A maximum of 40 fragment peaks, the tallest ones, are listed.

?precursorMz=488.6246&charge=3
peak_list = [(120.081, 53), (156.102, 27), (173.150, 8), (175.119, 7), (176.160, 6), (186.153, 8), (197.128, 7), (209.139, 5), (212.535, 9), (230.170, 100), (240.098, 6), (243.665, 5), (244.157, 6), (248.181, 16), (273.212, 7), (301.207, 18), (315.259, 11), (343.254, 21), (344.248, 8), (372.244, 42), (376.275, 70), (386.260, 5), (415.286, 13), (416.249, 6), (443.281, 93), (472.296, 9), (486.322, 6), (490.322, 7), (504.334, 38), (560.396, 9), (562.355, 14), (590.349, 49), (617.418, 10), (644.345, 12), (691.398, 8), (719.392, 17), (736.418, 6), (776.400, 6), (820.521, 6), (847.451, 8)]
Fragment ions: 376.28 (y1 +K[TMT6plex]) | 504.33 (y2 +Q) | 617.42 (y3 +L) | 301.21 (b1 +[TMT6plex]-A) | 372.24 (b2 +A) | 443.28 (b3 +A) | 590.35 (b4 +F) | 719.39 (b5 +E) | 847.45 (b6 +Q) | 486.32 (y2-H2O) | 244.16 (y2-NH3^2) | 273.21 (a1) | 344.25 (a2) | 415.29 (a3) | 562.36 (a4) | 691.40 (a5) | 120.08 (Imm-F) | 230.17 (cleaved tag)
ID: [TMT6plex]-AAAFEQLQK[TMT6plex], 99%
Formula: C61[13C]8H112N14[15N]2O18
Monoisotopic mass: 1462.8550 Da
Precursor mass error: -2.0 ppm
Bond coverage: 8 of 8
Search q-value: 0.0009
Precursor neutral mass: 1462.852 Da
Residues whose order the peaks leave open: none

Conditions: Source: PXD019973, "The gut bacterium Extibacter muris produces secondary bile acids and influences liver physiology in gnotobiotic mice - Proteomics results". organism=Mus musculus. Sample details: material: liver. The peptides result from digestion with trypsin. Instrument | Q Exactive HF.